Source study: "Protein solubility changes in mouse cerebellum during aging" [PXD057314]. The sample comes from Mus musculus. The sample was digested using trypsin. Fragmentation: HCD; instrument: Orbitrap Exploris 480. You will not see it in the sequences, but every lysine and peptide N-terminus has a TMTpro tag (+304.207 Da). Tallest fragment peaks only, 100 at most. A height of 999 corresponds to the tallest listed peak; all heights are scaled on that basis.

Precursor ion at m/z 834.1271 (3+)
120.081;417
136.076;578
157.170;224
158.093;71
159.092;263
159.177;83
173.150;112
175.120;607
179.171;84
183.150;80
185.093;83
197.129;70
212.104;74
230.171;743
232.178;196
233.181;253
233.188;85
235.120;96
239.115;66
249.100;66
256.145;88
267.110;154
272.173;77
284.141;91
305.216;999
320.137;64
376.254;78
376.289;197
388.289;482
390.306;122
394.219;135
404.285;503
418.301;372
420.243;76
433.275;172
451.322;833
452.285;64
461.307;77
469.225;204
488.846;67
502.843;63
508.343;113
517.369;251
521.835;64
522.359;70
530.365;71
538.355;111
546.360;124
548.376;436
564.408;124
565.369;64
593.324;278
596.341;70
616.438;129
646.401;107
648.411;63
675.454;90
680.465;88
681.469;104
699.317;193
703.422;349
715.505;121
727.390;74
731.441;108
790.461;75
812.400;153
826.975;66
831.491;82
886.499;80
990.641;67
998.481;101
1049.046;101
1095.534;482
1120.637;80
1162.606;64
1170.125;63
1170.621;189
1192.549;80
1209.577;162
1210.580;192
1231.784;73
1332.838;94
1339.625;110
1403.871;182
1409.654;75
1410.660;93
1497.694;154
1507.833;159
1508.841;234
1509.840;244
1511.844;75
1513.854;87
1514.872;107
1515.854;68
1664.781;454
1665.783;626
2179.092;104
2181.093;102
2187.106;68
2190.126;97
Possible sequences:
* VKPASAENPWLTEYMR, confident, 99%
Modifications: only the fixed ones | Elemental formula: C101[13C]14H180N24[15N]4O31S | Calculated monoisotopic mass: 2499.3441 Da | Bonds covered: 11 of 15 | Taxon: Mus musculus | Precursor neutral mass: 2499.359 Da | Residues whose order the peaks leave open: P3-A4, A6-E7, T12-E13, Y14-M15
Peak identities: 136.076: immonium Y, 158.093: y_1-NH3, 159.092: immonium W, 175.120: y_1, 305.216: cleaved tag, 376.289: a_1, 404.285: b_1, 469.225: y_3, 502.843: b_4 2+, 546.360: b_5 2+, 646.401: b_7 2+, 699.317: y_5, 703.422: b_8 2+, 812.400: y_6, 998.481: y_7, 1049.046: y_15 2+, 1095.534: y_8, 1192.549: y_9-NH3, 1209.577: y_9, 1210.580: y_9 isotope, 1409.654: y_11, 1410.660: y_11 isotope, 1664.781: y_14, 1665.783: y_14 isotope